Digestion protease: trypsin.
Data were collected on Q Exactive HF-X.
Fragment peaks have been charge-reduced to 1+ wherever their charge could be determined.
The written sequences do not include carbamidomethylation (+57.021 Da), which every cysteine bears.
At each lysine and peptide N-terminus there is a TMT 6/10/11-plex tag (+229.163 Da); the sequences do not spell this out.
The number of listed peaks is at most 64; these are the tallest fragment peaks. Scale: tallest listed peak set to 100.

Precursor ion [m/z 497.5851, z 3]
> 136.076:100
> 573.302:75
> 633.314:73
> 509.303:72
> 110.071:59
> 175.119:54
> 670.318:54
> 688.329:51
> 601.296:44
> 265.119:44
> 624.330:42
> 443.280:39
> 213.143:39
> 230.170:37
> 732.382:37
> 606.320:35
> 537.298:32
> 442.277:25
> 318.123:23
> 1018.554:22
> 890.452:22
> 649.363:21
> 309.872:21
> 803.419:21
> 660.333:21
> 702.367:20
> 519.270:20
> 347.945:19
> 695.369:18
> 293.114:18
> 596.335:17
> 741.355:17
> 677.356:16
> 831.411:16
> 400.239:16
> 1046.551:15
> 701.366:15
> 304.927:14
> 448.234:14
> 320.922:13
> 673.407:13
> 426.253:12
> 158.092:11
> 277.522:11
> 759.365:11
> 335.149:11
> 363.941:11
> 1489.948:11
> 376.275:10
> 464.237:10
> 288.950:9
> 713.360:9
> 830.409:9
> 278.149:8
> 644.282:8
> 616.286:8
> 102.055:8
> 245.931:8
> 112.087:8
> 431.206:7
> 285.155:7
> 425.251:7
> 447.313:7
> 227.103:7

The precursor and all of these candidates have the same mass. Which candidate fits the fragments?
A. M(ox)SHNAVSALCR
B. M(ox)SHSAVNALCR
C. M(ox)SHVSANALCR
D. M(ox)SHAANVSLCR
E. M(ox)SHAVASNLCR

Candidate B, M(ox)SHSAVNALCR.

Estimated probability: 99%
Assigned peaks:
110.071	H immonium
112.087	R-17 immonium
158.092	y1-17
175.119	y1
230.170	tag ion
285.155	int AVN
318.123	y2-17
335.149	y2
400.239	b2-64
431.206	y3-17
448.234	y3
464.237	b2
519.270	y4
537.298	b3-64
573.302	a3
601.296	b3
616.286	y5-17
624.330	b4-64
633.314	y5
660.333	a4
670.318	b4-18
688.329	b4
695.369	b5-64
732.382	y6
741.355	b5-18
759.365	b5
803.419	y7
890.452	y8